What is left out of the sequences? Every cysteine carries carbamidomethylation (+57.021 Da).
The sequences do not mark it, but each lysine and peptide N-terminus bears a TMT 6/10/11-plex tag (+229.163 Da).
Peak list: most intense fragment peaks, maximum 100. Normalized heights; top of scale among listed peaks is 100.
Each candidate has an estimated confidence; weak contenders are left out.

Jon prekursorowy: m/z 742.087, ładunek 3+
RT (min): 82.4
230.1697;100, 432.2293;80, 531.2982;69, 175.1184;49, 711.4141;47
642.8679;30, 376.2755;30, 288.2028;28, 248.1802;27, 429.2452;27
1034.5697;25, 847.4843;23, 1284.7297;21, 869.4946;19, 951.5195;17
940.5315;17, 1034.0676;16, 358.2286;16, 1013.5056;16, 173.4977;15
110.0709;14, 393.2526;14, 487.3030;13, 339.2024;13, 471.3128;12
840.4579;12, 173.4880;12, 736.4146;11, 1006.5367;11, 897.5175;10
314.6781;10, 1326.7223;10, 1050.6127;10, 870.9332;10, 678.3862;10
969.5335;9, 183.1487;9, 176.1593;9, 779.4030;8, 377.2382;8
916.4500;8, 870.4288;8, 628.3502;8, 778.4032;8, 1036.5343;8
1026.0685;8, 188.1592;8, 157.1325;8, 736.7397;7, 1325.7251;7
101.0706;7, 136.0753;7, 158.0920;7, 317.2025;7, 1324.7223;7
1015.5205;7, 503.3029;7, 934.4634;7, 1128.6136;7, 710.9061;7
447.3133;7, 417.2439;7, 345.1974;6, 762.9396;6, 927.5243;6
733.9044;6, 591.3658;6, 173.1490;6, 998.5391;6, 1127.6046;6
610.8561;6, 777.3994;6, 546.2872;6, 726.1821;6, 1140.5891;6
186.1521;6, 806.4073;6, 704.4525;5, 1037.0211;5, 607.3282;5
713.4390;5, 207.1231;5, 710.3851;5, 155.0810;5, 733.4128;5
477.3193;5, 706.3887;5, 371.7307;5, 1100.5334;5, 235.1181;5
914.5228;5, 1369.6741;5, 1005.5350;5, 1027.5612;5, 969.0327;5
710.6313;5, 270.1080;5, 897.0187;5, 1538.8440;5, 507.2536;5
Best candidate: SDVPIQAPHFKEELR 99%
Chemical formula: C95[13C]8H164N24[15N]2O28; Intensity explained: 46%; Cleavages seen: 11 of 14; Measured neutral mass: 2223.239 Da; Residues whose order the peaks leave open: I5-Q6, P8-H9, F10-K11
Annotation:
mz,ion
175.1184,y1
288.2028,y2
417.2439,y3
546.2872,y4
1050.6127,y6
1284.7297,y8
642.8679,y8++
678.3862,y9++
847.4843,y12++
897.0187,y13++
317.2025,b1
432.2293,b2
531.2982,b3
628.3502,b4
869.4946,b6
940.5315,b7
969.0327,b13++
158.0920,y1-NH3
733.4128,y10-H2O++
733.9044,y10-NH3++
503.3029,a3
736.4146,parent-NH3+++
339.2024,int. PIQ
101.0706,imm(Q)
110.0709,imm(H)
230.1697,tag ion
969.5335,b13++ isotope
Probable second peptide in the scan: GWLRDPTASPGDAGEQAIR, charge 3, m/z 742.72; its peaks: y4 487.3030, y9 916.4500, y10 1013.5056, y11 1100.5334, y14 1369.6741

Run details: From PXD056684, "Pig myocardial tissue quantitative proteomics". Taxon: Sus scrofa domesticus. The sample: strain: Large White; material: myocardial tissue. Proteins were proteolysed with trypsin. MS/MS on Orbitrap Fusion, fragmentation by HCD.